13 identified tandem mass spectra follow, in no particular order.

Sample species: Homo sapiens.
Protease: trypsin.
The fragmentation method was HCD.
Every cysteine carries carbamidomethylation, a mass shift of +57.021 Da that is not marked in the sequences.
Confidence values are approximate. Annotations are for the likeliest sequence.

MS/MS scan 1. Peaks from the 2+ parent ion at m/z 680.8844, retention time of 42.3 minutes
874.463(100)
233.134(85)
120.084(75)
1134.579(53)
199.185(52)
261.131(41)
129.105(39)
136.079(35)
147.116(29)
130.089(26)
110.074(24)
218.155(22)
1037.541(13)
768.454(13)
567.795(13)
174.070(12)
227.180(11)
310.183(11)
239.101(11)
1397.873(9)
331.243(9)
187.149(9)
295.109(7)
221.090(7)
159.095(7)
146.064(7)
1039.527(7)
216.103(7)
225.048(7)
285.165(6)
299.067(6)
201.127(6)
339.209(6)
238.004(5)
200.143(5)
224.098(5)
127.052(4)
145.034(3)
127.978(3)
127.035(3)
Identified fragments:
- y7+, 874.463
- y8+, 1037.541
- y9+, 1134.579
- y9++, 567.795
- y2-NH3+, 201.127
- Imm-Y, 136.079
Likeliest peptide: LIPYDWEILAK (prob. 0.90)

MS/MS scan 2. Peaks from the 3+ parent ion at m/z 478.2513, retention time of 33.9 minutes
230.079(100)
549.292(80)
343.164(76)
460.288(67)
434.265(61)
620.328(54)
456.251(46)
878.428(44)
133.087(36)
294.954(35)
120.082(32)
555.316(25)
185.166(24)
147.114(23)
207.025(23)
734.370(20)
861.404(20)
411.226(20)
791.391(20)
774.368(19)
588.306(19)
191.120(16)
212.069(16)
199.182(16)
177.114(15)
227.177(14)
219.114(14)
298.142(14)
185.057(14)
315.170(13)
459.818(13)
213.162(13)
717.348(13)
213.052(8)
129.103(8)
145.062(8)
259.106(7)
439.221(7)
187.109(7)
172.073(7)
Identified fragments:
- y1+, 147.114
- y4+, 434.265
- y5+, 549.292
- y6+, 620.328
- y7+, 734.370
- y8+, 791.391
- y9+, 878.428
- b2+, 230.079
- b3+, 343.164
- b4+, 456.251
- b5+, 555.316
- y1-H2O+, 129.103
- y7-NH3+, 717.348
- y8-NH3+, 774.368
- y9-NH3+, 861.404
- b2-H2O+, 212.069
- b2-NH3+, 213.052
- b4-NH3+, 439.221
- a3+, 315.170
- internal SG, 145.062
- internal GN, 172.073
- internal LV-CO, 185.166
- internal VS, 187.109
- internal IL-CO, 199.182
- internal LV, 213.162
- internal IL, 227.177
- internal SGN, 259.106
Likeliest peptide: DNILVSGNADSTVK (prob. 0.99)
Protein's organism: Homo sapiens

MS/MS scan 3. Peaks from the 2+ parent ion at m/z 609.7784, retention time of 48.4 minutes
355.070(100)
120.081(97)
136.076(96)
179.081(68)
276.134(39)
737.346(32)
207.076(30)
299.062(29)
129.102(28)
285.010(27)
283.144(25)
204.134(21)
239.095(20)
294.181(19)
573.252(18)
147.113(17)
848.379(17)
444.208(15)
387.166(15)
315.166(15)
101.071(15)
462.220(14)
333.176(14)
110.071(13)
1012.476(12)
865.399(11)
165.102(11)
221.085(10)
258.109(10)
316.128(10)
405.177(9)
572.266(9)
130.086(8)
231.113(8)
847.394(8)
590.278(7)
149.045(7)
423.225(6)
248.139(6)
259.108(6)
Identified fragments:
- y1+, 147.113
- y2+, 204.134
- y3+, 333.176
- y4+, 462.220
- y5+, 590.278
- y6+, 737.346
- y7+, 865.399
- y8+, 1012.476
- b1+, 207.076
- y1-H2O+, 129.102
- y1-NH3+, 130.086
- y3-H2O+, 315.166
- y4-H2O+, 444.208
- y5-H2O+, 572.266
- y5-NH3+, 573.252
- y7-H2O+, 847.394
- y7-NH3+, 848.379
- a1+, 179.081
- internal FQ-CO, 248.139
- internal QE, 258.109
- internal FQ, 276.134
- internal FQE-H2O, 387.166
- internal FQE, 405.177
- Imm-Q, 101.071
- Imm-F, 120.081
- Imm-Y, 136.076
Likeliest peptide: [Carbamyl]-YFQFQEEGK (prob. 0.99)
Protein's organism: Homo sapiens

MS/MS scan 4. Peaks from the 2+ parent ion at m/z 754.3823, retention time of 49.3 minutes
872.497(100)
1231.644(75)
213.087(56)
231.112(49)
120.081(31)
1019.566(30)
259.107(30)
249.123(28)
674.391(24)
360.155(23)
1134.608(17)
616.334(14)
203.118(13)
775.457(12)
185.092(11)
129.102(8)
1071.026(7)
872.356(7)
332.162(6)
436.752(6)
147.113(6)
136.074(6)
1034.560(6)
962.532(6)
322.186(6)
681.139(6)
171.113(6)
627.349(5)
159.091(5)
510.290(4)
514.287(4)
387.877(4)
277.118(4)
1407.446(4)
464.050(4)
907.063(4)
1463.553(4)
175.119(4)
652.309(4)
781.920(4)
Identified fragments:
- y1+, 175.119
- y2+, 322.186
- y6+, 674.391
- y7+, 775.457
- y8+, 872.497
- y8++, 436.752
- y9+, 1019.566
- y9++, 510.290
- y10+, 1134.608
- y11+, 1231.644
- y11++, 616.334
- b2+, 277.118
- b2-H2O+, 259.107
- a2+, 249.123
- internal PD-CO, 185.092
- internal PD, 213.087
- internal FPD, 360.155
- Imm-F, 120.081
Likeliest peptide: [Acetyl]-SFPDFPTPGVVFR (prob. 0.99)
Protein's organism: Homo sapiens

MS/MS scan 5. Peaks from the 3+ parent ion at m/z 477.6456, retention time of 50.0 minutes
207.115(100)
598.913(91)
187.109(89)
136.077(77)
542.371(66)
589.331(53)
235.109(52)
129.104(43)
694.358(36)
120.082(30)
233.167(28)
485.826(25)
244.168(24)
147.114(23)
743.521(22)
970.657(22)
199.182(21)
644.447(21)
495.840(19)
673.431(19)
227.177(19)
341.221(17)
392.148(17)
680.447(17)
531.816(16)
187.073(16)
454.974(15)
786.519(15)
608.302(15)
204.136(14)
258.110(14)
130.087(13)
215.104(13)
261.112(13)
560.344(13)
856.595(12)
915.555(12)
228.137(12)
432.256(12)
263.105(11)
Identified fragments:
- y1+, 147.114
- y5+, 644.447
- y6+, 743.521
- y8+, 970.657
- y8++, 485.826
- y9++, 542.371
- y10++, 598.913
- y11++, 680.447
- b2+, 235.109
- y1-H2O+, 129.104
- y1-NH3+, 130.087
- a2+, 207.115
- internal IL-CO, 199.182
- internal IL, 227.177
- internal LN, 228.137
- internal ILN, 341.221
- Imm-Y, 136.077
Likeliest peptide: AYILNLVKQIKK (prob. 0.99)
Protein's organism: Homo sapiens

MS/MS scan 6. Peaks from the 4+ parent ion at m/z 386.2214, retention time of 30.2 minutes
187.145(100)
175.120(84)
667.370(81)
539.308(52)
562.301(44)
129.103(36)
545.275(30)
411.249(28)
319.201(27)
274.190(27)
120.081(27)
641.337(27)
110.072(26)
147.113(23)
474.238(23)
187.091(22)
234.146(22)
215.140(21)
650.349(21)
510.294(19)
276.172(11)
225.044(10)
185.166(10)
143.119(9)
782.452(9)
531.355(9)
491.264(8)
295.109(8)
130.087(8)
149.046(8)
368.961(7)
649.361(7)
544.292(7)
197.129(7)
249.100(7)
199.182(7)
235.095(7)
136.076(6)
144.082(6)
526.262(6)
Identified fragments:
- y1+, 175.120
- y2+, 274.190
- y3+, 411.249
- y4+, 539.308
- y5+, 667.370
- b2+, 276.172
- b4+, 491.264
- b5+, 562.301
- b4-NH3+, 474.238
- b5-H2O+, 544.292
- b5-NH3+, 545.275
- internal TL-CO, 187.145
- internal TL-H2O, 197.129
- internal TL, 215.140
- Imm-H, 110.072
- Imm-F, 120.081
Likeliest peptide: KFTNAVTLQQHVR (prob. 0.99)
Protein's organism: Homo sapiens

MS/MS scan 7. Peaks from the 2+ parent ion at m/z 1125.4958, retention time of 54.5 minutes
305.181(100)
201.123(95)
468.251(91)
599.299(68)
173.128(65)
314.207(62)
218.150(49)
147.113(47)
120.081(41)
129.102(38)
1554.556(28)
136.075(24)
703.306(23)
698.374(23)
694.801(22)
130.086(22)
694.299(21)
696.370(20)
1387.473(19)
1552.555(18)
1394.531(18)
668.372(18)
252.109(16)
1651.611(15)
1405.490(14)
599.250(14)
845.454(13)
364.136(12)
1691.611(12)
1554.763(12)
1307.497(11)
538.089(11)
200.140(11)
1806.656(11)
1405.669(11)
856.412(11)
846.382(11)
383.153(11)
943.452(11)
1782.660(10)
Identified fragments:
- y1+, 147.113
- y2+, 218.150
- y3+, 305.181
- b2+, 201.123
- b3+, 314.207
- y1-H2O+, 129.102
- y1-NH3+, 130.086
- y2-H2O+, 200.140
- a2+, 173.128
- internal NH, 252.109
- Imm-F, 120.081
- Imm-Y, 136.075
Likeliest peptide: TVLMNHCSGSCGTFVMYSAK (prob. 0.90)
Protein's organism: Homo sapiens

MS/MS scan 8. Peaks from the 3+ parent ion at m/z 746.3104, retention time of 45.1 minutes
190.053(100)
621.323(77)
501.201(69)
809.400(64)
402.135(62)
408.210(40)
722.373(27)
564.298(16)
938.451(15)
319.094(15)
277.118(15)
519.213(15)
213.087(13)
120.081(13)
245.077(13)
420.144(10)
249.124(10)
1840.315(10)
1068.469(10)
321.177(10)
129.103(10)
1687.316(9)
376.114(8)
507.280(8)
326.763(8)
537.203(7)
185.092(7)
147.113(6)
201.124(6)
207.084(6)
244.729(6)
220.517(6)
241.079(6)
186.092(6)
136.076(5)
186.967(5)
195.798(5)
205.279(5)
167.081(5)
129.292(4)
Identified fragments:
- y1+, 147.113
- y3+, 321.177
- y4+, 408.210
- y5+, 507.280
- y6+, 564.298
- y7+, 621.323
- y8+, 722.373
- y9+, 809.400
- y10+, 938.451
- b1+, 190.053
- b2+, 319.094
- b3+, 420.144
- b4+, 519.213
- y1-H2O+, 129.103
- b3-H2O+, 402.135
- b4-H2O+, 501.201
- internal TV, 201.124
- internal DE, 245.077
- internal FE-CO, 249.124
- internal FE, 277.118
- internal FEEM, 537.203
- Imm-F, 120.081
Likeliest peptide: [Acetyl]-M[Oxidation]ETVFEEMDEESTGGVSSSK (prob. 0.99)
Protein's organism: Homo sapiens

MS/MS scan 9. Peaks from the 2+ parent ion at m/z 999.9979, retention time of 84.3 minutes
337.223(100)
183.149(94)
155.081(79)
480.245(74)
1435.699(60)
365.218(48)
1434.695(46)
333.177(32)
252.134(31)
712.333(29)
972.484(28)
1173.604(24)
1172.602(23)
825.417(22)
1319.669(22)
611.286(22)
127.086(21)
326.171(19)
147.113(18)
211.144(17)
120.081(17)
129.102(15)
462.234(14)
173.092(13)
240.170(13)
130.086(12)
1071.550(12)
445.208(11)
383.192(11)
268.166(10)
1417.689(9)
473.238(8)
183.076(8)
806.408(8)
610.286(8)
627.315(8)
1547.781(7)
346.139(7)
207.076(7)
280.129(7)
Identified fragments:
- y1+, 147.113
- y3+, 333.177
- y4+, 480.245
- y5+, 611.286
- y6+, 712.333
- y7+, 825.417
- y8+, 972.484
- y9+, 1071.550
- y10+, 1172.602
- y11+, 1319.669
- y12+, 1434.695
- y13+, 1547.781
- y1-H2O+, 129.102
- y1-NH3+, 130.086
- y4-H2O+, 462.234
- b2-H2O+, 183.076
- b3-H2O+, 280.129
- a2+, 173.092
- internal PG-CO, 127.086
- internal PG, 155.081
- internal PI-CO, 183.149
- internal PI, 211.144
- internal PGP, 252.134
- internal GPI, 268.166
- internal PIN[Deamidated], 326.171
- internal PGPI, 365.218
- internal GPIN[Deamidated], 383.192
- internal PIN[Deamidated]F, 473.238
- internal PGPIN[Deamidated]F, 627.315
- Imm-F, 120.081
- y10+ 13C, 1173.604
- y12+ 13C, 1435.699
Likeliest peptide: EAPGPIN[Deamidated]FTVFLTMFGEK (prob. 0.99)

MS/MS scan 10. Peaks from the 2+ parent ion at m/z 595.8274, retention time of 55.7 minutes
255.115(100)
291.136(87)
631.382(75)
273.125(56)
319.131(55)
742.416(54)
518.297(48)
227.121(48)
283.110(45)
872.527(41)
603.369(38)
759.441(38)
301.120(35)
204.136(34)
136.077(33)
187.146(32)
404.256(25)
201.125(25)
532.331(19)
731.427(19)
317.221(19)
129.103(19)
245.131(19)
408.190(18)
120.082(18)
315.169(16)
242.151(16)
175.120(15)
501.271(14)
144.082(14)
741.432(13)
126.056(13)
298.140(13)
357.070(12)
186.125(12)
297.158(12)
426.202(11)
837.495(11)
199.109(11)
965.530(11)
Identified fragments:
- y2+, 204.136
- y3+, 317.221
- y4+, 404.256
- y5+, 518.297
- y6+, 631.382
- y7+, 759.441
- y8+, 872.527
- b2+, 319.131
- y1-H2O+, 129.103
- y2-H2O+, 186.125
- y5-NH3+, 501.271
- y7-H2O+, 741.432
- y7-NH3+, 742.416
- b2-H2O+, 301.120
- a2+, 291.136
- internal SL, 201.125
- internal LQ, 242.151
- internal INS-H2O, 297.158
- internal INS, 315.169
- Imm-F, 120.082
Likeliest peptide: [Acetyl]-EFLQINSLGK (prob. 0.99)

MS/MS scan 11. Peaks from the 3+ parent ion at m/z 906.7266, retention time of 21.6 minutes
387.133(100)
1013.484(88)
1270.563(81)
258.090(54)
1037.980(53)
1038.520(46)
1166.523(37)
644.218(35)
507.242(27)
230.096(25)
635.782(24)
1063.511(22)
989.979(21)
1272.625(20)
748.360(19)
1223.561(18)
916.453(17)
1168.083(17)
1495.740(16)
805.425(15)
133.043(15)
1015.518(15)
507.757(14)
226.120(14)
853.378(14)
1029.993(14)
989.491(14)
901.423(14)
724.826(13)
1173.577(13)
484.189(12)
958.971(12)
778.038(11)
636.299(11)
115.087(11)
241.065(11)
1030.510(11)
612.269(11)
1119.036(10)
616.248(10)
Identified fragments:
- y8+, 1013.484
- y8++, 507.242
- y10+, 1270.563
- y10++, 635.782
- y17++, 1037.980
- y19++, 1166.523
- y21+++, 853.378
- b2+, 258.090
- b3+, 387.133
- b4+, 484.189
- b5+, 644.218
- a1+, 133.043
- a2+, 230.096
- internal PQ, 226.120
Likeliest peptide: CPEPCPPPKCPQPCPPQQCQQK (prob. 0.90)

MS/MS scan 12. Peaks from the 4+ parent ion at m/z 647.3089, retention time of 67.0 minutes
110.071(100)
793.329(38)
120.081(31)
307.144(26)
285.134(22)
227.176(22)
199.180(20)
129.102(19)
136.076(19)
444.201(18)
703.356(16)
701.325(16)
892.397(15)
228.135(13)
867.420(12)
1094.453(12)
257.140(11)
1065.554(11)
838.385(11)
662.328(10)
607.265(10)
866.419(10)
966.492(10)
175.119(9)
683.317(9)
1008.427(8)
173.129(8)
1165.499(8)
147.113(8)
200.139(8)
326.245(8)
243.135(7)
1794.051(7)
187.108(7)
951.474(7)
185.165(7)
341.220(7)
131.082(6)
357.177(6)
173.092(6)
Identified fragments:
- y1+, 147.113
- y2+, 307.144
- y3+, 444.201
- y4+, 607.265
- y6+, 793.329
- y7+, 892.397
- y9+, 1094.453
- y10+, 1165.499
- b2+, 285.134
- b6+, 701.325
- b7+, 838.385
- b8+, 951.474
- y1-H2O+, 129.102
- b6-H2O+, 683.317
- a2+, 257.140
- internal IL-CO, 199.180
- internal LN-CO, 200.139
- internal IL, 227.176
- internal LN, 228.135
- internal LE, 243.135
- internal ILN, 341.220
- internal NLE, 357.177
- Imm-H, 110.071
- Imm-F, 120.081
- Imm-Y, 136.076
Likeliest peptide: HFDTSLHILNLEASDVGEYHCK via the M+1 peak (prob. 0.90)
Protein's organism: Homo sapiens

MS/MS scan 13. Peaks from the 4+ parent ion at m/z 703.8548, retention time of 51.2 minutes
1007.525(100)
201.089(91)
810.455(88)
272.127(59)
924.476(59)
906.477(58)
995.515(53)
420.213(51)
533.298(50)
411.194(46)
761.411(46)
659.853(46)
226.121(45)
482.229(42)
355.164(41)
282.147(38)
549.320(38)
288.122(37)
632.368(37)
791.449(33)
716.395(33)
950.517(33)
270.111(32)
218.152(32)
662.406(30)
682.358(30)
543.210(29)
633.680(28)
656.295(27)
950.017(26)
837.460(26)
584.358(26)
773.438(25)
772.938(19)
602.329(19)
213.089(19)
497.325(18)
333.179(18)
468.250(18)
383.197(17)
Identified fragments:
- y4+, 497.325
- y5+, 584.358
- y7+, 810.455
- y12++, 659.853
- y13++, 716.395
- y14++, 772.938
- y15++, 837.460
- y17++, 950.017
- y17+++, 633.680
- y14++ 13C, 773.438
- y17++ 13C, 950.517
Likeliest peptide: EEPDSENIPQELLSNLGHPESPPRK (prob. 0.90)
Protein's organism: Homo sapiens